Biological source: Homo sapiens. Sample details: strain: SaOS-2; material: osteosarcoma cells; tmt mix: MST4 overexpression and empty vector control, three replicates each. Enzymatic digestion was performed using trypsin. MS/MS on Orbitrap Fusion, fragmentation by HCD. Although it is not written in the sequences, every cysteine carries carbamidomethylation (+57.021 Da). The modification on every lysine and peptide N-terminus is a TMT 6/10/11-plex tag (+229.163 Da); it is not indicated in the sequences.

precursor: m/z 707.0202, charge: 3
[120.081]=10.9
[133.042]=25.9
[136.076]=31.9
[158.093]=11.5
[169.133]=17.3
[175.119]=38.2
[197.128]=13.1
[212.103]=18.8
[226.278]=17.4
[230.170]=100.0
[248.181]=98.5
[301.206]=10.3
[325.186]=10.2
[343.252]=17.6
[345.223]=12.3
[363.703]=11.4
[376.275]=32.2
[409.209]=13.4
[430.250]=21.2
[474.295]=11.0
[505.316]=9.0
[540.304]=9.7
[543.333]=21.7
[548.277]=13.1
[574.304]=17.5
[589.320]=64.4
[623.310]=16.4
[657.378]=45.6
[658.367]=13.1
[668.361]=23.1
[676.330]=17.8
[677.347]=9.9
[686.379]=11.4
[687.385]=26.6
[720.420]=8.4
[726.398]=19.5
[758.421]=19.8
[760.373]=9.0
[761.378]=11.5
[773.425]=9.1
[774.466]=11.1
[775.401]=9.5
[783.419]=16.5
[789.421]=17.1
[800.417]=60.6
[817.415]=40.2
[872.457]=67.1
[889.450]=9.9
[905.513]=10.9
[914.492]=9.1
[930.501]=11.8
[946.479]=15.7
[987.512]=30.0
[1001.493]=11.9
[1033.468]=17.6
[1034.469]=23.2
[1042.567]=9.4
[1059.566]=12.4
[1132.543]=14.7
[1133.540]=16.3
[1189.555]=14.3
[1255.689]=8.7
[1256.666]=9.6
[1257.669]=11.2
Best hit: AELNCLGMEPVQTANSR (firm)
Modifications: only the fixed ones
Chemical formula: C84[13C]4H148N25[15N]O30S2
Mass error: -0.6 ppm
Explained intensity: 39%
Bonds covered: 13 of 16
Protein's organism: Homo sapiens
Precursor neutral mass: 2118.039 Da
Annotated peaks:
- y1+ +R, 175.119
- y5+, 548.277
- y6+ +Q, 676.330
- y7+ +V, 775.401
- y8+ +P, 872.457
- y9+ +E, 1001.493
- y10+ +M, 1132.543
- y11+ +G, 1189.555
- b1+ +A, 301.206
- b2+ +E, 430.250
- b3+ +L, 543.333
- b4+ +N, 657.378
- b5+ +C, 817.415
- b6+ +L, 930.501
- b7+ +G, 987.512
- y1-NH3+, 158.093
- int. PVQ, 325.186
- imm(C(cam)), 133.042
- cleaved tag, 230.170
- y10+ isotope, 1133.540